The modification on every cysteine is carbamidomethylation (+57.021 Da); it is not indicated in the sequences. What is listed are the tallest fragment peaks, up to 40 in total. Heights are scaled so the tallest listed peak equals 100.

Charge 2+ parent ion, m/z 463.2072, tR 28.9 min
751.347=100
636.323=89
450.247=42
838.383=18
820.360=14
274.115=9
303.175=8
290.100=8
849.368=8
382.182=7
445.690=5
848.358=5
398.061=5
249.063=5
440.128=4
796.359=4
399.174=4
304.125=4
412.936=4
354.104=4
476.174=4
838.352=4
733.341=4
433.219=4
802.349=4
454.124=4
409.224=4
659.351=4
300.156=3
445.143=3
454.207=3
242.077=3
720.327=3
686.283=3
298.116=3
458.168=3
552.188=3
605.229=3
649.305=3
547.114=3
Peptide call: SSDWFQR (prob. 99%)
Chemical formula: C41H56N12O13
Calculated mass: 924.4090 Da
Backbone bonds with an ion: 5 of 6
From protein: Transducin-like enhancer protein 6 (TLE6, A0AAA9ST08)
Protein positions: 147-153
Species: Bos taurus
Neutral mass: 924.400 Da
Order taken from the database: Q6-R7
Assignments: 751.347 -> y5 | 636.323 -> y4 | 450.247 -> y3 | 838.383 -> y6 | 820.360 -> y6-H2O | 303.175 -> y2 | 290.100 -> b3 | 476.174 -> b4 | 733.341 -> y5-H2O | 433.219 -> y3-NH3 | 454.207 -> parent-H2O++ | 458.168 -> b4-H2O | 605.229 -> b5-H2O

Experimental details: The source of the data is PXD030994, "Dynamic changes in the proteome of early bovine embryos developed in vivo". Taxon: Bos taurus. The digesting enzyme was trypsin. Acquisition instrument: timsTOF Pro.